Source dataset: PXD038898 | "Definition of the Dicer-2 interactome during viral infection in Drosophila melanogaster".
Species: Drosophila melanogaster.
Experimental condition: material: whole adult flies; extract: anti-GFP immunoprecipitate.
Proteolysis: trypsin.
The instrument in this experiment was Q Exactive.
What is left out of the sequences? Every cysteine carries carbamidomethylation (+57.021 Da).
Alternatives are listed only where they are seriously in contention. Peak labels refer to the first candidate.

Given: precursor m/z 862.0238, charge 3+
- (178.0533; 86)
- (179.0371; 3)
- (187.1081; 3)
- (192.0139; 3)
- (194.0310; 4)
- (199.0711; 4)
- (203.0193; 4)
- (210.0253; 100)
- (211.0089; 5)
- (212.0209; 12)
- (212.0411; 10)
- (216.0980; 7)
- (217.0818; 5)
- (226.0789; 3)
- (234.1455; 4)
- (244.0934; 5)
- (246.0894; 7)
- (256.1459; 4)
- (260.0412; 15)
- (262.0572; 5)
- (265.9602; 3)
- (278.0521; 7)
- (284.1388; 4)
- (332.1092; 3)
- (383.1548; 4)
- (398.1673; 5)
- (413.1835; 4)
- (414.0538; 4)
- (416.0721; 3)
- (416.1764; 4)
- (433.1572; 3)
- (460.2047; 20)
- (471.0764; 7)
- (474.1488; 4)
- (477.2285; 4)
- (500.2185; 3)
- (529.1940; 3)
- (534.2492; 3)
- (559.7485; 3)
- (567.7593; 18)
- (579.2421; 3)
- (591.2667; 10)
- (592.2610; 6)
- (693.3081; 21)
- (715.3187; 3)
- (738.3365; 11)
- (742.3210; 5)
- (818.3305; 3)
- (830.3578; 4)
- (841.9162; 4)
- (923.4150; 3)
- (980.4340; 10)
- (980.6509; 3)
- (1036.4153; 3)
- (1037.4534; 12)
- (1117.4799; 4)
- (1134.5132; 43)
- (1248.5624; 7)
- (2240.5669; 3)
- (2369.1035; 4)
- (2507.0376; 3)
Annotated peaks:
m/z 534.2492: y4
m/z 591.2667: y5 +G
m/z 738.3365: y6 +F
m/z 923.4150: y8 +GQ
m/z 980.4340: y9 +G
m/z 1037.4534: y10 +G
m/z 1134.5132: y11 +P
m/z 567.7593: y11²⁺
m/z 1248.5624: y12 +N
m/z 246.0894: b3 +MGG
m/z 1117.4799: y11-NH3
m/z 474.1488: b5-NH3
m/z 413.1835: int PWE
Matches:
#1 MGGMNMSPWESQNPGGGQFGNNMR - 90%
Modified residues: none
Formula: C105H158N34O35S4
Calculated mass: 2583.0512 Da
Error: -0.6 ppm
Intensity explained: 24%
Bonds covered: 9 of 23
Measured neutral mass: 2583.050 Da
Order taken from the database: M1-G3, M4-Q12, G17-Q18, N21-R24